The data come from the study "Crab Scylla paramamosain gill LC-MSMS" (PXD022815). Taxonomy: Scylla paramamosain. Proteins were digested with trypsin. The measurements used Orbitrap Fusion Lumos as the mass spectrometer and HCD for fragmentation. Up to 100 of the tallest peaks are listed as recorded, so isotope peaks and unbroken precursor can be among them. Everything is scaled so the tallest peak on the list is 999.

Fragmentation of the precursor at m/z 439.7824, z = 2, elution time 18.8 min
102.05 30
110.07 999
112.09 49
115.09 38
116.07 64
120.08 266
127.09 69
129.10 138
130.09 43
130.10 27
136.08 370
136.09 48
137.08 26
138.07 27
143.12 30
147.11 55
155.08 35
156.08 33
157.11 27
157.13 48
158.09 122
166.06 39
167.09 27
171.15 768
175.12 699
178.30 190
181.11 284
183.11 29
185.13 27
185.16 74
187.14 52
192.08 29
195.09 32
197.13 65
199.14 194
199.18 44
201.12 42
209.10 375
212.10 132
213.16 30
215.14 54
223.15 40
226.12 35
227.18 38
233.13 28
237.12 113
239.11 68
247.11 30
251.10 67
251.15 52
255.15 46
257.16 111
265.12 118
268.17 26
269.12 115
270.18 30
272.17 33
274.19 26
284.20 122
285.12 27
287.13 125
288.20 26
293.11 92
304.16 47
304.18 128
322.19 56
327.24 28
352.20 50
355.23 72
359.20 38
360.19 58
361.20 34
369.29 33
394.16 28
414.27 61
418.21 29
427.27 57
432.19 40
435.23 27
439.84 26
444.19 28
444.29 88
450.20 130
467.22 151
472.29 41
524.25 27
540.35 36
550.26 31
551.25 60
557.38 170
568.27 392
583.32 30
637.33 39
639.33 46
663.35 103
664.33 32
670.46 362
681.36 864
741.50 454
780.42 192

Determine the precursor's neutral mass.
In daltons, 877.550, from (m/z − 1.00728) × 2.

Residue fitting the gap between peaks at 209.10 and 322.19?
The residue mass of leucine or isoleucine (L/I) is 113.08, which matches the gap of 113.09.

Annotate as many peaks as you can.
175.12 y1 +R, 274.19 y2 +V, 444.29 y4 +GL, 557.38 y5 +I, 670.46 y6 +I, 741.50 y7 +A, 209.10 b2 +HA, 322.19 b3 +I, 157.11 y1-H2O, 158.09 y1-NH3, 257.16 y2-NH3, 427.27 y4-NH3, 540.35 y5-NH3, 304.18 b3-H2O, 181.11 a2, 270.18 int(GLV), 284.20 int(IIG), 355.23 int(AIIG), 110.07 immonium H, 112.09 immonium R-NH3

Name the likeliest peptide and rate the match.
HAIIGLVR
Conf.: 99%
Likely co-fragmented peptide: VVLTYER/2 at m/z 440.25, with 199.14 b2, 304.16 y2, 467.22 y3, 568.27 y4, 681.36 y5, 780.42 y6